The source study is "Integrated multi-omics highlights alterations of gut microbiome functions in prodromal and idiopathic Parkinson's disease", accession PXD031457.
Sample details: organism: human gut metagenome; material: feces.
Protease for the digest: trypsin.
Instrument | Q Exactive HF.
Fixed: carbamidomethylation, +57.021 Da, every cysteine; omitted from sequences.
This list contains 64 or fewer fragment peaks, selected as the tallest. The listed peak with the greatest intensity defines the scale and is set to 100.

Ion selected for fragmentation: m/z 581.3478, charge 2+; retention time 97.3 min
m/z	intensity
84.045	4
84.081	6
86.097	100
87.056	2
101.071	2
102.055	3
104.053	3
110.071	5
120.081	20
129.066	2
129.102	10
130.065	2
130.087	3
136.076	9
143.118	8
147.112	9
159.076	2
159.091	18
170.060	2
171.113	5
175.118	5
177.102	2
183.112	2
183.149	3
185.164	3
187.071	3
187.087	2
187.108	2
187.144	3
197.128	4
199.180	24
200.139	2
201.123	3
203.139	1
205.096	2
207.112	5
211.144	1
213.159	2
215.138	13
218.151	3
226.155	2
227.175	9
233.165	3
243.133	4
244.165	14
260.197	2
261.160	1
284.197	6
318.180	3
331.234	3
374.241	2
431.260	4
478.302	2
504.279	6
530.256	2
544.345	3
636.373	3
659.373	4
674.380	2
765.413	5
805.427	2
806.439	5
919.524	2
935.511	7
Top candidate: LLGIEGTFLAK, 99%
Modifications: none
Chemical formula: C55H92N12O15
Backbone bonds with an ion: 8 of 10
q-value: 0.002
Residues whose order the peaks leave open: G6-T7
Fragment annotation: 84.05 [imm E-H2O]; 84.08 [imm K-NH3]; 86.10 [imm L/I]; 102.06 [imm E]; 120.08 [imm F]; 129.10 [y1-H2O]; 130.09 [y1-NH3]; 143.12 [int LG-CO]; 147.11 [y1]; 159.08 [int GT]; 171.11 [int LG]; 187.07 [int EG]; 199.18 [a2]; 200.14 [y2-H2O]; 201.12 [y2-NH3]; 215.14 [int IE-CO]; 218.15 [y2]; 227.18 [b2]; 233.17 [int FL-CO]; 243.13 [int IE]; 261.16 [int FL]; 284.20 [b3]; 331.23 [y3]; 478.30 [y4]; 636.37 [y6]; 765.41 [y7]; 935.51 [y9]